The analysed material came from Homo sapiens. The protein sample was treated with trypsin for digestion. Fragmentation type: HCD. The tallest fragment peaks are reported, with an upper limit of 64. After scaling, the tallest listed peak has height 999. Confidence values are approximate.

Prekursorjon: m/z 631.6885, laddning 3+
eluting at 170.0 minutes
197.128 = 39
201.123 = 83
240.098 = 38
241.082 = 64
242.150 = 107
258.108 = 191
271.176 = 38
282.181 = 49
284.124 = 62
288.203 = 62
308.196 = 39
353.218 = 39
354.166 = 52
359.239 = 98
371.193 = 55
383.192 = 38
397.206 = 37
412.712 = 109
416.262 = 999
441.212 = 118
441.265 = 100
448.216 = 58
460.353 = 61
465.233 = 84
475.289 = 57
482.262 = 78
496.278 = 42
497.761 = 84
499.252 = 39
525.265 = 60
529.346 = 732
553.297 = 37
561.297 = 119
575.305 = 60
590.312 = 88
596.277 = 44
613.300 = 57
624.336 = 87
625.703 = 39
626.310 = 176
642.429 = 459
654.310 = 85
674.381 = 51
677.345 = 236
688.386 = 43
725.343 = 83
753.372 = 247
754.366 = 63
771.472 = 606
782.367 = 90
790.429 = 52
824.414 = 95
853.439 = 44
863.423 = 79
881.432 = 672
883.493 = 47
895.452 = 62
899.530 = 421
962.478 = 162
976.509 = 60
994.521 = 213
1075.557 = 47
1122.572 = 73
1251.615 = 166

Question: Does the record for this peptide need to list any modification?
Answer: Yes. Reportable: deamidation on Q13.

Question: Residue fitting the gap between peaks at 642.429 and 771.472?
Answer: Subtraction gives 129.043, which matches the residue mass of glutamine (Q) with deamidation (129.043).

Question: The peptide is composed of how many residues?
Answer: The peptide has 19 residues.

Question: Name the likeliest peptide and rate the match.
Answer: VPADLGAEAGLQQ[+0.9840]LLGALR
Reliability: firm, 98%
Other candidates: none close

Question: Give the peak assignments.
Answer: {"y4": 416.262, "y5": 529.346, "b10": 881.432, "y7": 771.472, "y6": 642.429, "y8": 899.530, "b8": 753.372, "b11": 994.521, "int. QQ[+0.9840]": 258.108, "b13": 1251.615, "int. LQ": 242.150, "y3": 359.239, "b9": 824.414, "b7": 624.336, "b10-H2O": 863.423, "b12": 1122.572, "int. PAD": 284.124, "y2": 288.203, "b11-H2O": 976.509, "int. PADLGA": 525.265, "int. LQQ[+0.9840]": 371.193, "a10": 853.439, "b5": 496.278, "b2": 197.128, "b4": 383.192, "y2-NH3": 271.176, "int. PADL": 397.206, "b6": 553.297}